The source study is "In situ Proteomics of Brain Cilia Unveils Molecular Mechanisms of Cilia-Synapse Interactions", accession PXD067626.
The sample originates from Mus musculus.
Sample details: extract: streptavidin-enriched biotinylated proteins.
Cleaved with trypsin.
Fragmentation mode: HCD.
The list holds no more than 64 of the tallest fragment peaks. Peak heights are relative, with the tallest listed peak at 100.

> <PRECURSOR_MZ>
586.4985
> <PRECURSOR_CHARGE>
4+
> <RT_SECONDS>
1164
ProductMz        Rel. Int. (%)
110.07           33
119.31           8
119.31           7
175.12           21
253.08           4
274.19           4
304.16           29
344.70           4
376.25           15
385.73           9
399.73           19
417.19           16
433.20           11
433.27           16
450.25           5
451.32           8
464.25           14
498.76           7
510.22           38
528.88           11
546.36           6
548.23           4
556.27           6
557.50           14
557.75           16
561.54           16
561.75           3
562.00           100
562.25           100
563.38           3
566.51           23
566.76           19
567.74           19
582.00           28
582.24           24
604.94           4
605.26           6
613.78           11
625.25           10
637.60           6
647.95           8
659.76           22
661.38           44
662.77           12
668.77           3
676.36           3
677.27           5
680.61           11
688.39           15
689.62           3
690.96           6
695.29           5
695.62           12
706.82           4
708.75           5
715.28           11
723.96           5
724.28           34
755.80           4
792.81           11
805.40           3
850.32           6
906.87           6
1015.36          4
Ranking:
* [TMTpro]-QLDHES[Phospho]DDADREDEER [very high, 99%]
Molecular formula: C83[13C]7H141N26[15N]2O43P
Precursor error: +1.2 ppm
Bond coverage: 14 of 15
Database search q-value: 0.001
Taxon: Mus musculus
Residues whose order the peaks leave open: A9-D10
Fragment assignments:
562.25,p-H3PO4^4 M+1
562.00,p-H3PO4^4
661.38,b3
510.22,y8^2
724.28,y12-H3PO4^2
110.07,H immonium
304.16,y2
582.00,p-H2O^4
582.24,p-NH3^4
659.76,y11-H3PO4^2
175.12,y1
567.74,y9^2
399.73,b4^2
561.54,y13^3
417.19,y6^2
433.27,b1
464.25,b5^2
662.77,b8^2
792.81,y13-H3PO4^2
680.61,b14^3
613.78,b8-H3PO4^2
433.20,y3
625.25,y10^2
498.76,b6-H3PO4^2
605.26,b7^2
556.27,b7-H3PO4^2
637.60,b13^3
906.87,y15-H3PO4^2
850.32,y14-H3PO4^2
546.36,b2
677.27,y5
708.75,y11^2
706.82,b10-H3PO4^2
548.23,y4
755.80,b10^2